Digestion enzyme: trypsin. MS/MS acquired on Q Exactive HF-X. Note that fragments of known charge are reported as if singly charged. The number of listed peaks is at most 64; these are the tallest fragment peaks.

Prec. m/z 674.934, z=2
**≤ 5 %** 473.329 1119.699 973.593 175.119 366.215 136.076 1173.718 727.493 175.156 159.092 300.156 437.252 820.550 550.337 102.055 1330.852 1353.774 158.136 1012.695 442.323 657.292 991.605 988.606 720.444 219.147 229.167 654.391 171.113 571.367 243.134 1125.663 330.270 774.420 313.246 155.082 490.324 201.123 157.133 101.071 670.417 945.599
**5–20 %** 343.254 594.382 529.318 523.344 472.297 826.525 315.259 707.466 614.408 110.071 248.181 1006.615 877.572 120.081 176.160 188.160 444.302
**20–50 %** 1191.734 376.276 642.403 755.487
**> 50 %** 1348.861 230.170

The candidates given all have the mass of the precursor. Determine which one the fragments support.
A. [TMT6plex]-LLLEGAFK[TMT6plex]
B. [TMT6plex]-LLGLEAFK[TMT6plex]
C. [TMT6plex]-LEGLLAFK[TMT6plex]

Option C: [TMT6plex]-LEGLLAFK[TMT6plex]. How many b and y ions does each candidate match? 8 for A, 8 for B and 14 for C.

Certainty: 0.99
Ion assignments: E immonium (102.055), F immonium (120.081), GL internal (171.113), whole tag (230.170), EGL internal (300.156), a1 (315.259), b1 (343.254), y1 (376.276), a2 (444.302), b2 (472.297), y2 (523.344), b3 (529.318), y3 (594.382), a4 (614.408), b4 (642.403), y4 (707.466), a5 (727.493), b5 (755.487), y5 (820.550), b6 (826.525), y6 (877.572), a7 (945.599), b7 (973.593), y7-H2O (988.606), y7 (1006.615), prec (1348.861)